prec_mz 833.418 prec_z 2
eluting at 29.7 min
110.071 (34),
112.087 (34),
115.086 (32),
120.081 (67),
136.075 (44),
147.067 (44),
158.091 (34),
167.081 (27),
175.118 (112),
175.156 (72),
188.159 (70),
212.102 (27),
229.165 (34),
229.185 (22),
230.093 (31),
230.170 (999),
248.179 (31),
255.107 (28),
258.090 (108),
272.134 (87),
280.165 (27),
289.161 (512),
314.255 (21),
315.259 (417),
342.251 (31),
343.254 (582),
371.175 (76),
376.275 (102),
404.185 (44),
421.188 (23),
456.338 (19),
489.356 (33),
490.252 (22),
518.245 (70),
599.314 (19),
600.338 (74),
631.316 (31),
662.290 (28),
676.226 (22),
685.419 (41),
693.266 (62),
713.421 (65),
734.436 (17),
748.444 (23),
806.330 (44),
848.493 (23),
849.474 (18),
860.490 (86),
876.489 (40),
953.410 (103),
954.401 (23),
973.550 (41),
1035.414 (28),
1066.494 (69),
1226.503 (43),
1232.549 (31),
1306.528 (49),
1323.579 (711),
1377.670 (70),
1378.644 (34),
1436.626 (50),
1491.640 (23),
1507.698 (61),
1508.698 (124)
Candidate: (tmt)-LPC(cam)IFIC(cam)EN(deam)NR
Estimated probability: 0.99
Modifications: a TMT 6/10/11-plex tag on the N-terminus, carbamidomethylation on C3, carbamidomethylation on C7 and deamidation on N9
Elemental formula: C69[13C]4H117N18[15N]O21S2
Calculated monoisotopic mass: 1664.8217 Da
Source protein: Pyruvate dehydrogenase E1 component subunit alpha (PDHA2, A0A1D5PEH3)
Measured neutral mass: 1664.821 Da
Residues the ladder does not order: P2-C3, C7-E8
Fragment matches: 230.170 (tag ion), 1323.579 (y(10)), 343.254 (b(1)), 289.161 (y(2)), 315.259 (a(1)), 175.118 (y(1)), 258.090 (int(PC(cam))), 953.410 (y(7)), 272.134 (y(2)-NH3), 860.490 (b(5)), 371.175 (int(PC(cam)I)), 600.338 (b(3)), 1377.670 (b(9)), 518.245 (int(PC(cam)IF)), 1066.494 (y(8)), 120.081 (immonium F), 713.421 (b(4)), 693.266 (y(5)), 404.185 (y(3)), 158.091 (y(1)-NH3), 112.087 (immonium R-NH3), 230.093 (int(PC(cam)-CO)), 662.290 (y(10)++), 421.188 (int(C(cam)IF)), 676.226 (y(5)-NH3)

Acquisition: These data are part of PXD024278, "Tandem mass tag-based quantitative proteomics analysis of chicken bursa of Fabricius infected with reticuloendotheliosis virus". The sample was obtained from Gallus gallus. The sample: strain: specific-pathogen-free chicken; material: bursa of Fabricius; fraction: 5. Cleaved with trypsin. The peptide ions were fragmented by HCD; the mass spectrometer was Q Exactive Plus.